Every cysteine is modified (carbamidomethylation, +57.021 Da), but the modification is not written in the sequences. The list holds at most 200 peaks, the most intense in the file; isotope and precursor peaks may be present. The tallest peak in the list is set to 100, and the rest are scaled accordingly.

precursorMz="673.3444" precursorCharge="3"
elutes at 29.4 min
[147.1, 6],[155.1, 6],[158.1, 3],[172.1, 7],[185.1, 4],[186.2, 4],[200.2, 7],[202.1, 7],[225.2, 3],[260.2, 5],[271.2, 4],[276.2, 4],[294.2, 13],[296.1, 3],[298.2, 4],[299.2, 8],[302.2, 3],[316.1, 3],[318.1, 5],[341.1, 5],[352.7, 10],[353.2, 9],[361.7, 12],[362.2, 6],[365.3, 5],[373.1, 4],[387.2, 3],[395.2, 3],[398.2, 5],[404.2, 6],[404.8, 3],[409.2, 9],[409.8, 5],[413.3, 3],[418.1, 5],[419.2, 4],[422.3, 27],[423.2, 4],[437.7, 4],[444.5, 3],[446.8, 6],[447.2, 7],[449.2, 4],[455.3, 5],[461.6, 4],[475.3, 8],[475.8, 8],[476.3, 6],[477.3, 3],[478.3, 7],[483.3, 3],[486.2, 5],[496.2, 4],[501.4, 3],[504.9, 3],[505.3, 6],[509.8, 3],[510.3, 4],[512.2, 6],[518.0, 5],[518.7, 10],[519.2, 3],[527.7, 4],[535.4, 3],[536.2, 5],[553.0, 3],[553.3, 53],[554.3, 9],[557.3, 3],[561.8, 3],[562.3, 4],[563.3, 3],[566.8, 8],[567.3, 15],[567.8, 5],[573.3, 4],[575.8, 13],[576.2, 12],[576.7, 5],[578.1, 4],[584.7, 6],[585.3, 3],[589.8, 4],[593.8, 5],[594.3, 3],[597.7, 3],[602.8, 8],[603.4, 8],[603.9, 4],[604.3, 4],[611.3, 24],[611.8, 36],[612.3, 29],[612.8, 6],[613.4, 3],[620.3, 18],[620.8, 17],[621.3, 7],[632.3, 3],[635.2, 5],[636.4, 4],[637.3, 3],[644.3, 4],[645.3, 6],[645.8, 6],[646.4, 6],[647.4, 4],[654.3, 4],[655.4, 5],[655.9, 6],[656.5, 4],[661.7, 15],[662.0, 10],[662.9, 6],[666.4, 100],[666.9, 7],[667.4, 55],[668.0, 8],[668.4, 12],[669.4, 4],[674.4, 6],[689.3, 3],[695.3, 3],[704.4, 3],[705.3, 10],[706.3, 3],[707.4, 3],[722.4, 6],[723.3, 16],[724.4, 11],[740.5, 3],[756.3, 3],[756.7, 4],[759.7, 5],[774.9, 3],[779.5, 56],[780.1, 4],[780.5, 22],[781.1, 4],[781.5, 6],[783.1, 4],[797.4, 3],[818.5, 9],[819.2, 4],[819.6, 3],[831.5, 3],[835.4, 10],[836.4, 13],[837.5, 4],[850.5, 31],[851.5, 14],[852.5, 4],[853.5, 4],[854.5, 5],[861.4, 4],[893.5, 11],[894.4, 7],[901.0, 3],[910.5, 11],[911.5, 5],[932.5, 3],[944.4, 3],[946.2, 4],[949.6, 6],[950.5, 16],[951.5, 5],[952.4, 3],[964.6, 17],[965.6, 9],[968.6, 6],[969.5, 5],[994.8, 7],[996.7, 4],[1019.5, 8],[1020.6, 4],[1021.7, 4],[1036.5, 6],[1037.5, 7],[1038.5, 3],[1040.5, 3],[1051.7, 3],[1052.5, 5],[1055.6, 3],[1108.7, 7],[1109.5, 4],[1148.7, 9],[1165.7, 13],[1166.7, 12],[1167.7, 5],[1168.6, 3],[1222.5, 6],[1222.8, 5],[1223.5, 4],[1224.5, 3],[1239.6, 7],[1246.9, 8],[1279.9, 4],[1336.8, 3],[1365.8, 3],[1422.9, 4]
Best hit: QAASHTGSLGGSNAIIMGAFK (confidence 99%)
Elemental formula: C86H140N26O28S
Explained intensity: 36%
Bonds covered: 15 of 20
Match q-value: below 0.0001
Protein match: 3-hydroxypropionate--CoA ligase [ADP-forming] (Nmar_1309, A9A2G6)
Protein positions: 499-519
Taxon: Nitrosopumilus maritimus
Order not fixed by the main ion series: Q1-A2, S4-T6, S8-L9, F20-K21
Peak identities: y6 (666.4); y7 (779.5); y5 (553.3); y8 (850.5); y4 (422.3); b14-H2O²⁺ (611.3); b14²⁺ (620.3); y9 (964.6); b8-NH3 (723.3); b11-NH3 (950.5); y8 iso1 (851.5); y2 (294.2); y12 (1165.7); b9-NH3 (836.4); y12 iso1 (1166.7); b10 (910.5); b9-H2O (835.4); b12-H2O²⁺ (518.7); b18-H2O²⁺ (818.5); y9 iso1 (965.6); y5 iso1 (554.3); y12-NH3 (1148.7); y11 (1108.7); a2 (172.1); b2 (200.2); b14 (1239.6); b11-NH3 iso1 (951.5); y3 (365.3); b10 iso1 (911.5); b9-NH3 iso1 (837.5); y11 iso1 (1109.5); y15 (1422.9); y4 iso1 (423.2); b3 (271.2); y10 (1051.7); y14 (1365.8)

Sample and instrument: The analysed material came from Nitrosopumilus maritimus SCM1. Mid-exponential cells; proteins extracted by modified bead-beating method, trypsin digested; LC-MS/MS on Dionex nanoLC coupled to Thermo Orbitrap Fusion. The sample: strain: SCM1; material: whole cells; medium: trace metal clean medium with 1 mM ammonia. The enzyme used for digestion was trypsin. Note that the instrument was Orbitrap Fusion. MS2 resolution: low (0.5 m/z tolerance).